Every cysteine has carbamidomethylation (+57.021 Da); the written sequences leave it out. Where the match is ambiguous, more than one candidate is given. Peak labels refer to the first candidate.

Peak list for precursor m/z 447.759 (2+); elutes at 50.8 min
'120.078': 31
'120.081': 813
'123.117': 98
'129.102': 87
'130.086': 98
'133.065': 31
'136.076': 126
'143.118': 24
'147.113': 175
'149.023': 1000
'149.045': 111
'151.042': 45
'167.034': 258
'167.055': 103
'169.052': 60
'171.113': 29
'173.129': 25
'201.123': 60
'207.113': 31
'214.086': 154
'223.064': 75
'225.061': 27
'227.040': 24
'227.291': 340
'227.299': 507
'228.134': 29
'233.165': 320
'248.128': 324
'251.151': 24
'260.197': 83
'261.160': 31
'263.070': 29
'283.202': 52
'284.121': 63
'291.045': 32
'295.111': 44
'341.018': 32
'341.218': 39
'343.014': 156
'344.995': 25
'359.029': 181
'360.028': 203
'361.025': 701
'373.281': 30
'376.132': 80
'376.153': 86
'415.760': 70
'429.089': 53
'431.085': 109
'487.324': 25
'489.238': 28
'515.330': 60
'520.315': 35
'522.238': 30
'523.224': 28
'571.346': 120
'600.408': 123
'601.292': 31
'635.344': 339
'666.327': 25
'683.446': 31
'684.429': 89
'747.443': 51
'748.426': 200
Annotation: F immonium 120.081; y1-18 129.102; y1-17 130.086; y1 147.113; y2 260.197; b2 295.111; y3 373.281; prec-64(2+) 415.760; y4 487.324; b4 522.238; y5 600.408; y6-64 683.446; y6 747.443
Putative peptide: FM(ox)INLLK
Posterior probability: 99%
Modified residues: oxidation on M2
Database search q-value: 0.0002
From protein: Protein VAC14 homolog (VAC14, Q08AM6)
Location: 530-536
Residues the ladder does not order: none
Likely interfering peptide: FLDM(ox)LIK/2 at m/z 448.25, with b2 261.160; y4 520.315; b4 523.224; y5 635.344; y6 748.426

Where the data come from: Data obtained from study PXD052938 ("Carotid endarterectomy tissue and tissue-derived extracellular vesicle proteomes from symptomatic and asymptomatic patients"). This one is from Homo sapiens. Enzyme: trypsin. Instrument and fragmentation method: Orbitrap Exploris 480, HCD.